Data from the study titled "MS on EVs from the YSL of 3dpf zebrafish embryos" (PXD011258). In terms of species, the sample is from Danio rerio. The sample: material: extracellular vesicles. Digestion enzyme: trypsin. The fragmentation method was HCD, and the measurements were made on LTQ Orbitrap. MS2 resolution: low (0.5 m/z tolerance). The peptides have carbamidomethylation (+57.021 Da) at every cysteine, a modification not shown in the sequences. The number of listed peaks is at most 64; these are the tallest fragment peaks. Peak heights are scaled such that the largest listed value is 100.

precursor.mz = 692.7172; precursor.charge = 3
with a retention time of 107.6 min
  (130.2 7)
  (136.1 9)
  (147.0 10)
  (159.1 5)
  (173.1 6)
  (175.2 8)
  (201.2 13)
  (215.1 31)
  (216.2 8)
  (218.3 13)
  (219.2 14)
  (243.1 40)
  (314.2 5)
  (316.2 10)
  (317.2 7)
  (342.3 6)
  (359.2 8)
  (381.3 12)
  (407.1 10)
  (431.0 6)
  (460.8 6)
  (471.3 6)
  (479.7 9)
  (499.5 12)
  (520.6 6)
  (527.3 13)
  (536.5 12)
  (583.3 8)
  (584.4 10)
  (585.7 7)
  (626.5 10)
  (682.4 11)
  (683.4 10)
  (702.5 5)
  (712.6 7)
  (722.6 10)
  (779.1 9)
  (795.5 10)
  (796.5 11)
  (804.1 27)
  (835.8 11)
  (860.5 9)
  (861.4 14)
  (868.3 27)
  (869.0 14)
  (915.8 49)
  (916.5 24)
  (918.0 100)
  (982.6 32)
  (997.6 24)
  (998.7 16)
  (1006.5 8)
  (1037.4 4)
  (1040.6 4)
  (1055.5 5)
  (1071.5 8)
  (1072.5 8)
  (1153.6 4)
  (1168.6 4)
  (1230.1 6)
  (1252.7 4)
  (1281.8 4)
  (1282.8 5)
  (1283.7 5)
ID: LEVEW(ox)ERLPIIVTTYAK - 75%; or anything else - 25%
Neutral mass: 2075.130 Da
Fragment assignments:
y1-NH3	130.2
imm Y	136.1
y1	147.0
y2-NH3	201.2
a2	215.1
y2	218.3
b2	243.1
a3	314.2
b3	342.3
y3	381.3
b4	471.3
b7++	479.7
b8-H2O++	527.3
b8++	536.5
y5	583.3
y6	682.4
y12++	702.5
y7	795.5
y14++	868.3
y15++	918.0
b8	1071.5
b9	1168.6
b10	1281.8